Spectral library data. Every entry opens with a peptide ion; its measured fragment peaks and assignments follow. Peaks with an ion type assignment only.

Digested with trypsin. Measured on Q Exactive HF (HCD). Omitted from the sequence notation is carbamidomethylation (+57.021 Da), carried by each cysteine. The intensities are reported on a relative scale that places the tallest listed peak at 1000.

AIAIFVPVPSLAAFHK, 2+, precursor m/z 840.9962
157.133, int 89 = a2
169.133, int 20 = int(VP-CO)
185.128, int 156 = b2
197.128, int 34 = int(VP)
219.149, int 22 = int(FV-CO)
233.165, int 18 = int(IF-CO)
247.144, int 22 = int(FV)
256.165, int 336 = b3
261.159, int 42 = int(IF)
284.171, int 32 = y2
332.196, int 110 = int(AIF)
341.254, int 83 = a4
360.228, int 18 = int(IFV)
369.249, int 132 = b4
403.234, int 187 = int(LAAF)
431.266, int 79 = int(AIFV)
435.746, int 20 = y8++
457.279, int 36 = int(IFVP)
488.322, int 49 = a5
516.317, int 136 = b5
533.804, int 21 = y10++
573.312, int 26 = y5
583.341, int 18 = y11++
587.320, int 18 = int(PSLAAF)
587.392, int 27 = a6
615.386, int 57 = b6
686.397, int 18 = y6
870.482, int 204 = y8
969.550, int 25 = y9
1048.594, int 46 = y10-H2O
1066.602, int 1000 = y10
1165.671, int 170 = y11
1312.738, int 178 = y12
Assignment confidence: 99%

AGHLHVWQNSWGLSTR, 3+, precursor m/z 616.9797
159.092, int 460 = immonium W
175.119, int 73 = y1
202.082, int 40 = int(NS)
243.109, int 24 = int(QN)
251.151, int 43 = int(HL)
266.125, int 121 = b3
276.167, int 34 = y2
308.172, int 25 = b6++
315.146, int 45 = int(WQ)
346.173, int 31 = y3-NH3
350.219, int 26 = int(LHV)
351.215, int 26 = a4
351.682, int 67 = y6-NH3++
360.196, int 25 = y6++
363.199, int 174 = y3
379.210, int 70 = b4
401.212, int 120 = b7++
465.242, int 195 = b8++
476.283, int 135 = y4
488.273, int 81 = a5
513.752, int 36 = b9-NH3++
515.760, int 30 = y9-H2O++
516.269, int 177 = b5
522.263, int 121 = b9++
533.305, int 1000 = y5
556.774, int 58 = b10-H2O++
557.271, int 74 = b10-NH3++
565.780, int 93 = b10++
587.342, int 77 = a6
611.307, int 46 = p-NH3+++
615.337, int 366 = b6
678.321, int 25 = b12-H2O++
719.385, int 488 = y6
773.422, int 33 = a7
801.417, int 177 = b7
806.417, int 253 = y7
903.437, int 78 = y8-NH3
920.460, int 311 = y8
929.475, int 104 = b8
1031.492, int 89 = y9-NH3
1043.518, int 49 = b9
1048.518, int 85 = y9
1112.539, int 58 = b10-H2O
1130.551, int 72 = b10
1234.600, int 26 = y10
Assignment confidence: 99%

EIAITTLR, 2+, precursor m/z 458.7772
157.134, int 169 = int(IA-CO)
158.093, int 15 = y1-NH3
175.119, int 104 = y1
185.129, int 61 = int(IA)
215.139, int 639 = a2
225.123, int 71 = b2-H2O
243.134, int 117 = b2
271.176, int 22 = y2-NH3
286.176, int 19 = a3
288.203, int 25 = y2
293.189, int 13 = y5-H2O++
296.161, int 81 = b3-H2O
314.171, int 45 = b3
328.708, int 25 = y6-H2O++
389.250, int 163 = y3
472.287, int 21 = y4-H2O
473.274, int 27 = y4-NH3
490.298, int 1000 = y4
510.291, int 20 = b5-H2O
603.383, int 313 = y5
656.410, int 15 = y6-H2O
657.397, int 11 = y6-NH3
674.419, int 815 = y6
Assignment confidence: 99%

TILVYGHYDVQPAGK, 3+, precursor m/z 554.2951
169.097, int 36 = int(PA)
185.165, int 172 = int(LV-CO)
186.123, int 36 = y2-H2O
187.144, int 1000 = a2
195.088, int 59 = int(GH)
204.134, int 136 = y2
213.159, int 104 = int(LV)
215.139, int 213 = b2
228.134, int 41 = int(VQ)
275.171, int 28 = y3
328.222, int 41 = b3
358.150, int 32 = int(YGH)
372.224, int 216 = y4
500.283, int 28 = y5
507.755, int 64 = y9++
536.265, int 44 = y10++
617.797, int 162 = y11++
667.332, int 56 = y12++
714.376, int 51 = y7
723.874, int 173 = y13++
877.439, int 100 = y8
1014.503, int 27 = y9
1071.517, int 51 = y10
1234.582, int 60 = y11
Assignment confidence: 99%